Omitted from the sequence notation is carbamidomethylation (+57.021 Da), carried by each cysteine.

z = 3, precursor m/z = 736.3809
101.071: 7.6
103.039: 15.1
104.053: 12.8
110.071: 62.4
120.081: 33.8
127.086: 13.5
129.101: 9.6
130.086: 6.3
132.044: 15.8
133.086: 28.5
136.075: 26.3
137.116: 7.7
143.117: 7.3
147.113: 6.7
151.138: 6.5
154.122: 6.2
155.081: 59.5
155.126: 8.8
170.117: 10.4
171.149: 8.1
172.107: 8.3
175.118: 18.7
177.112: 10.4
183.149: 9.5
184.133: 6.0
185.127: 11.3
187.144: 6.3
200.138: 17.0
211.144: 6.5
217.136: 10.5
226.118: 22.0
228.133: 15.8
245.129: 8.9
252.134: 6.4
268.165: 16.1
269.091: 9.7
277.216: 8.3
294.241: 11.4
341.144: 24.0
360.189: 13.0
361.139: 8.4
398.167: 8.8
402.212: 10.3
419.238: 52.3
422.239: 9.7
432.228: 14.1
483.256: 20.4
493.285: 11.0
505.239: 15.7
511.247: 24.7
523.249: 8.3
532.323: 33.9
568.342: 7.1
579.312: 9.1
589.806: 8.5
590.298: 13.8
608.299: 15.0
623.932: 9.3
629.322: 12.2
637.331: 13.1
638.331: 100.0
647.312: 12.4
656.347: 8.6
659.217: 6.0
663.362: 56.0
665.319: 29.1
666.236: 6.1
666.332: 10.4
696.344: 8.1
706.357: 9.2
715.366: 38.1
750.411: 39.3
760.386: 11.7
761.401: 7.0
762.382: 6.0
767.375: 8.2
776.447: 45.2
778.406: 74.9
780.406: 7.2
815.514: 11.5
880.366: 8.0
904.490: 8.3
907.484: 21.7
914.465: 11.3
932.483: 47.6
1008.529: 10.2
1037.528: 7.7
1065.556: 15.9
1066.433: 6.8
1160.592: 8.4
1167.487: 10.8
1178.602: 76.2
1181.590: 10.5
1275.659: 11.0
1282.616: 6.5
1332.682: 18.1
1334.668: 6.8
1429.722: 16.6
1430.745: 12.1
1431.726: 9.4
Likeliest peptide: PGLPGADGLPGPP[Oxidation]GTMLMLPFR
How sure: low, 60%
Next best: PGLPGADGLPGPPGTM[Oxidation]LMLPFR (very low, 35%)
The site of the modification is ambiguous.
Explained peaks (top candidate): 104.053 is immonium M | 120.081 is immonium F | 127.086 is a2 | 155.081 is b2 | 175.118 is y1 | 183.149 is internal LP-CO | 211.144 is internal LP | 217.136 is internal ML-CO | 226.118 is internal PGA | 245.129 is internal ML | 252.134 is internal PGP | 268.165 is b3 | 341.144 is internal PGAD | 398.167 is internal PGADG | 402.212 is y3-NH3 | 419.238 is y3 | 422.239 is b5 | 511.247 is internal PGADGL | 523.249 is internal PGPP[Oxidation]GT | 532.323 is y4 | 589.806 is y10++ | 590.298 is b7-H2O | 608.299 is b7 | 629.322 is y11-H2O++ | 637.331 is a8 | 638.331 is y11++ | 647.312 is b8-H2O | 663.362 is y5 | 665.319 is b8 | 706.357 is y13-H2O++ | 715.366 is y13++ | 750.411 is a9 | 776.447 is y6 | 778.406 is b9 | 904.490 is a11 | 907.484 is y7 | 914.465 is b11-H2O | 932.483 is b11 | 1008.529 is y8 | 1065.556 is y9 | 1160.592 is y10-H2O | 1178.602 is y10 | 1181.590 is b14-H2O | 1275.659 is y11 | 1332.682 is y12 | 1429.722 is y13

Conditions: The sample was taken from Homo sapiens. Recorded for this sample: material: cultured cells; method: SILAC triplex (light, medium, heavy), Q Exactive HCD DDA; mixed cell types: embryonic stem cells, embryonic stem cell-derived MSC, bone marrow-derived MSC; extract: nuclear protein fraction; fraction: 10. The protein sample was treated with trypsin for digestion. The peptide ions were fragmented by HCD.